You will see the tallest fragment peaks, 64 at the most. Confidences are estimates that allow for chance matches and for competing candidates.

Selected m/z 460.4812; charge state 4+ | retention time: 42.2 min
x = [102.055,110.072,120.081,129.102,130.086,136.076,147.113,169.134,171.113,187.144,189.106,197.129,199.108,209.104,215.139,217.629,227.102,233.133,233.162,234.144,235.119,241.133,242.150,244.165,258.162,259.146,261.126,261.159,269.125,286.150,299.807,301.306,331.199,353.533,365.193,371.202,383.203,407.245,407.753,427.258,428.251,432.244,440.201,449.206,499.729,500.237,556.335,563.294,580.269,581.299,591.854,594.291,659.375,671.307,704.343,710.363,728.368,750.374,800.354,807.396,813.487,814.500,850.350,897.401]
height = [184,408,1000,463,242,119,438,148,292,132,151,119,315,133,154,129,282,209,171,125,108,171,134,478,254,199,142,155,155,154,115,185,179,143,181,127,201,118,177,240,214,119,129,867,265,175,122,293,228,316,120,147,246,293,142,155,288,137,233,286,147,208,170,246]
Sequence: ERPPTFLTPEGNESHK
Estimated probability: 99%
Could also be: -
Monoisotopic mass: 1837.8959 Da; Bonds covered: 11 of 15; Protein match: Neuronal cell adhesion molecule (Nrcam, Q810U4); Organism: Mus musculus; Measured neutral mass: 1837.896 Da; Stretches of unproven order: E1-R2, P4-T5, G11-N12, S14-H15
Fragment ions: 102.055 -> a1, 110.072 -> immonium H, 120.081 -> immonium F, 129.102 -> y1-H2O, 130.086 -> y1-NH3, 147.113 -> y1, 171.113 -> internal-PT-CO, 187.144 -> internal-LT-CO, 197.129 -> internal-LT-H2O, 199.108 -> internal-PT, 215.139 -> internal-LT, 227.102 -> internal-PE, 233.162 -> internal-FL-CO, 261.159 -> internal-FL, 269.125 -> b2-NH3, 286.150 -> b2, 299.807 -> y8^3, 365.193 -> b3-H2O, 371.202 -> y3, 383.203 -> b3, 440.201 -> y8-H2O^2, 449.206 -> y8^2, 499.729 -> y9^2, 500.237 -> y4, 563.294 -> b5-H2O, 581.299 -> b5, 671.307 -> y6, 710.363 -> b6-H2O, 728.368 -> b6, 800.354 -> y7, 897.401 -> y8

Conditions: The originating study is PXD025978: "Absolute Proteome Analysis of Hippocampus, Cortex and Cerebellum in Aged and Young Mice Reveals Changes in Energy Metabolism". Source species: Mus musculus. Sample details: strain: C57BL/10J; extract: SDS lysate, MED FASP LysC and trypsin digest. The peptides result from digestion with trypsin. Spectra from Q Exactive HF, fragmentation method HCD.